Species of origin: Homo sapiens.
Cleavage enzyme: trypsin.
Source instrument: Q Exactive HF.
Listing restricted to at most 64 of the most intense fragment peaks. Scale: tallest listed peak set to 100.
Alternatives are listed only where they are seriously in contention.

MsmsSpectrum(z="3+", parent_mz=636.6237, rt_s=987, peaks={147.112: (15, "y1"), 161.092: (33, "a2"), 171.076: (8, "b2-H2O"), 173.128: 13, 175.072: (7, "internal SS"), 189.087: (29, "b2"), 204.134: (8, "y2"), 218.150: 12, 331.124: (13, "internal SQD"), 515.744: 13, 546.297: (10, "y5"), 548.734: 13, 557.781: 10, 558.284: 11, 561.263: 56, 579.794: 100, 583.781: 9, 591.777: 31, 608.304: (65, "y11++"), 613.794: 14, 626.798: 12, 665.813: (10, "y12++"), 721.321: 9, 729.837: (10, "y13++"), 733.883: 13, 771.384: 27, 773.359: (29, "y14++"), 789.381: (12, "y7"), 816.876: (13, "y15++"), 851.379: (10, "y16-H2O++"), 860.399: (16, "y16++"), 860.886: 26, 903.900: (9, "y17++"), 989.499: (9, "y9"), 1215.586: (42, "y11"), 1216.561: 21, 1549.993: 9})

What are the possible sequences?
TSSSSQDPESLQDRGEGK
Reliability: almost certain, 99%
Close rivals: none

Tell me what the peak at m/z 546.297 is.
Identity of m/z 546.297: y5 - the last 5 residues (RGEGK), charge 1+.

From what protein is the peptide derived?
Plasma protease C1 inhibitor (SERPING1, P05155), residues 27 to 44.